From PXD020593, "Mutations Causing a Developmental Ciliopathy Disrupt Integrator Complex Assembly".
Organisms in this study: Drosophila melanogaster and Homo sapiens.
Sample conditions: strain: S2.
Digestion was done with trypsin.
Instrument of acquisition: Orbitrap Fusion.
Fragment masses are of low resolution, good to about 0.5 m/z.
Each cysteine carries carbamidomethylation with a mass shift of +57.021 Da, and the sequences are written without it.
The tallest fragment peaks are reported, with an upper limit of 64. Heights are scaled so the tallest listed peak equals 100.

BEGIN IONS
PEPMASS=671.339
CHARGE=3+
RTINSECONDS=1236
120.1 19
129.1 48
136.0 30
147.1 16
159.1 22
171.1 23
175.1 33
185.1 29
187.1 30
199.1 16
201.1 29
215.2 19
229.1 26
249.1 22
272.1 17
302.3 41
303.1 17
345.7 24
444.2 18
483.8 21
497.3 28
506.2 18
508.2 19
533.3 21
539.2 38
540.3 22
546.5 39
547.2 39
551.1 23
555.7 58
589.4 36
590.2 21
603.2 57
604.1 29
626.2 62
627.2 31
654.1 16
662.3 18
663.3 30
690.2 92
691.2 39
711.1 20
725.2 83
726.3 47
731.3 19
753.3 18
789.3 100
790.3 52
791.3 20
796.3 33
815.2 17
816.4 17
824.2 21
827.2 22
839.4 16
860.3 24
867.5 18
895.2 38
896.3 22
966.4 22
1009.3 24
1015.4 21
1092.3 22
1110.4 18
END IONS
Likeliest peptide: VAQDHCLANTLVSPM(+15.99)ALR
ID confidence: 99%
Elemental formula: C84H142N26O27S2; Protein: GM14169p (Mad1, Q95S25); Taxon: Drosophila melanogaster; Observed mass: 2010.995 Da
Peak assignments: 171.1 -> b2, 175.1 -> y1, 302.3 -> y5 2+, 345.7 -> y6 2+, 506.2 -> y4, 551.1 -> b5, 555.7 -> b10 2+, 603.2 -> y5, 604.1 -> y5 M+1, 662.3 -> b12 2+, 690.2 -> y6, 691.2 -> y6 M+1, 711.1 -> b6, 731.3 -> y13 2+, 789.3 -> y7, 790.3 -> y7 M+1, 824.2 -> b7, 827.2 -> b15 2+, 895.2 -> b8, 896.3 -> b8 M+1, 1009.3 -> b9, 1110.4 -> b10